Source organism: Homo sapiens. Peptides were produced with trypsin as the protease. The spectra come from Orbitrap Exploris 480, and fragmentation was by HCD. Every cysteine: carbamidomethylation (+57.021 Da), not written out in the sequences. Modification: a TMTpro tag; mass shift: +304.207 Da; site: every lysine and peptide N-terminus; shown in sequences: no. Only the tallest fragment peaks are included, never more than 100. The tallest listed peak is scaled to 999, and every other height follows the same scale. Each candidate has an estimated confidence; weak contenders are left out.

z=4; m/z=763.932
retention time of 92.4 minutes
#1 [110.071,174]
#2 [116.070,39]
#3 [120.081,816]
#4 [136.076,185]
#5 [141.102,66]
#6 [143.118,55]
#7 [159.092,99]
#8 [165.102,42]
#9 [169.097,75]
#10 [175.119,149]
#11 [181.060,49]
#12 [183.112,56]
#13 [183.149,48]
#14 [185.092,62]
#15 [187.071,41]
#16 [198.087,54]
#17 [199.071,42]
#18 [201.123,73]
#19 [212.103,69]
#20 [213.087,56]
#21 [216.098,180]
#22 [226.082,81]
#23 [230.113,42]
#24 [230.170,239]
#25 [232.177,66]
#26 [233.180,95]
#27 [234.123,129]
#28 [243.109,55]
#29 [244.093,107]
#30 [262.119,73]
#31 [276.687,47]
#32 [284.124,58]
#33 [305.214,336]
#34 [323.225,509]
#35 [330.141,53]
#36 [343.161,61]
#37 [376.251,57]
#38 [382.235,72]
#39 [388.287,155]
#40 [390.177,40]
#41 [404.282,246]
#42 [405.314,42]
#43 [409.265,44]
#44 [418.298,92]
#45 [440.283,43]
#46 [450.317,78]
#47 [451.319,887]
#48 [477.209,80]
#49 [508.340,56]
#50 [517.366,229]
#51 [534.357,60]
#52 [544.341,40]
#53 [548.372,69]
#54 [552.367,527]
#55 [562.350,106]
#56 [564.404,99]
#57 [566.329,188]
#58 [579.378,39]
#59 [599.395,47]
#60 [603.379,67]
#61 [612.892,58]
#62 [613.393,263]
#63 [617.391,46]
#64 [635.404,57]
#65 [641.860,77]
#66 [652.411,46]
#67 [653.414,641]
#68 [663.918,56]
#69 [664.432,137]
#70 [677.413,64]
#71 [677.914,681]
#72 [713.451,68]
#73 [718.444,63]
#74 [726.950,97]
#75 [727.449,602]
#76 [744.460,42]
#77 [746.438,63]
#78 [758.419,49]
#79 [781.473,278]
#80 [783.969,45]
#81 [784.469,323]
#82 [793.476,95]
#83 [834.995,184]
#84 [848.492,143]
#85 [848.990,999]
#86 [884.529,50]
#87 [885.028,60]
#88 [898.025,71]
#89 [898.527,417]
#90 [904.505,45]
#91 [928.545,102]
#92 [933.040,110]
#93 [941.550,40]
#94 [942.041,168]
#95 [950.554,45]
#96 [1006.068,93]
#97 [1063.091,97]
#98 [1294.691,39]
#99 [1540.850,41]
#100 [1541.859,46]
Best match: VLFEKEVNEVSQNFQTTK
Certainty: 0.99
Competing matches: nothing close
Chemical formula: C119[13C]21H225N27[15N]6O41; Theoretical neutral mass: 3051.7062 Da; Matched intensity: 66%; Bond coverage: 17 of 17; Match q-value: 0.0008; Protein match: Protein Niban 1 (NIBAN1, Q9BZQ8); Species: Homo sapiens
Assignments: 120.081 [immonium F], 198.087 [int. SQ-H2O], 212.103 [int. QT-H2O], 216.098 [int. SQ], 226.082 [int. NE-H2O], 230.113 [int. QT], 234.123 [int. NF-CO], 243.109 [int. QN], 244.093 [int. NE], 262.119 [int. NF], 276.687 [y2++], 305.214 [tag ion], 330.141 [int. SQN], 343.161 [int. EVN], 382.235 [y4-H2O++], 390.177 [int. QNF], 404.282 [b1+], 451.319 [y1+], 477.209 [int. SQNF], 517.366 [b2+], 534.357 [y2-H2O+], 544.341 [int. EK-H2O], 552.367 [y2+], 562.350 [int. EK], 613.393 [b5++], 635.404 [y3-H2O+], 653.414 [y3+], 664.432 [b3+], 677.914 [b6++], 718.444 [b7-H2O++], 727.449 [b7++], 781.473 [y4+], 784.469 [b8++], 793.476 [b4+], 848.990 [b9++], 898.527 [b10++], 928.545 [y5+], 933.040 [b11-H2O++], 942.041 [b11++], 1006.068 [b12++], 1063.091 [b13++]